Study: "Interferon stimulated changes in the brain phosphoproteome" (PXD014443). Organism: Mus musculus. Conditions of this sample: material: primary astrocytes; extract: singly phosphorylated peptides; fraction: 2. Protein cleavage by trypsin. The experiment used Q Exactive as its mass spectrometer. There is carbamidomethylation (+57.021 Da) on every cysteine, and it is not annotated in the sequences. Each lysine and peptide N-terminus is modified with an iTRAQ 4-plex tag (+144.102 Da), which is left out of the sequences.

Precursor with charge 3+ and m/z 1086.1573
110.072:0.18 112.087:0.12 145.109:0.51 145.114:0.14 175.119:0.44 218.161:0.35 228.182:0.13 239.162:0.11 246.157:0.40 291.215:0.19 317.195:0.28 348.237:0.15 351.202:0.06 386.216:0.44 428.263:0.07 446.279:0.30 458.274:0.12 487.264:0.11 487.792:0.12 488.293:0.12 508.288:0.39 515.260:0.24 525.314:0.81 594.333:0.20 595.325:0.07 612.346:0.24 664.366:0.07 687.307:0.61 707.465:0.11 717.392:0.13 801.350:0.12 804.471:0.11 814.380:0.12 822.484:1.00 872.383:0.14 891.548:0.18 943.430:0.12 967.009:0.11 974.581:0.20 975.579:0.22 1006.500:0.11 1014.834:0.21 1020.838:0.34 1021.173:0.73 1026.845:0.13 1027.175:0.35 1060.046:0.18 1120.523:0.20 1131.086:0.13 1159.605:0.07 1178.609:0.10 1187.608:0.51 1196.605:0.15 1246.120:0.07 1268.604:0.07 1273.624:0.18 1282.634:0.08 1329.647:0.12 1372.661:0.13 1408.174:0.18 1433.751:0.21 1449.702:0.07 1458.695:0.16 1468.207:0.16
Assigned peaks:
822.48,y8
525.31,y5
687.31,b6-H3PO4
1187.61,y28-H3PO4^2
145.11,whole tag
175.12,y1
386.22,b3-H3PO4
246.16,b1
508.29,y5-NH3
218.16,a1
317.20,b2
515.26,b4-H3PO4
612.35,y6
1433.75,y15-H3PO4
594.33,y6-H2O
1273.62,y30-H3PO4^2
872.38,b9-H3PO4
814.38,b19-H3PO4^2
801.35,b8-H3PO4
943.43,b10-H3PO4
112.09,imm. R-NH3
967.01,y21-H3PO4^2
804.47,y8-H2O
595.33,y6-NH3
428.26,y4
351.20,int PGPV
Best hit: TAS(+79.97)EGDGGAAGGAGTAGGRPMSVAGS(+79.97)PLSPGPVR
Assignment confidence: 0.80
Could also be: TAS(+79.97)EGDGGAAGGAGTAGGRPMS(+79.97)VAGSPLSPGPVR, 0.10
Positional isomers that this scan does not fully resolve.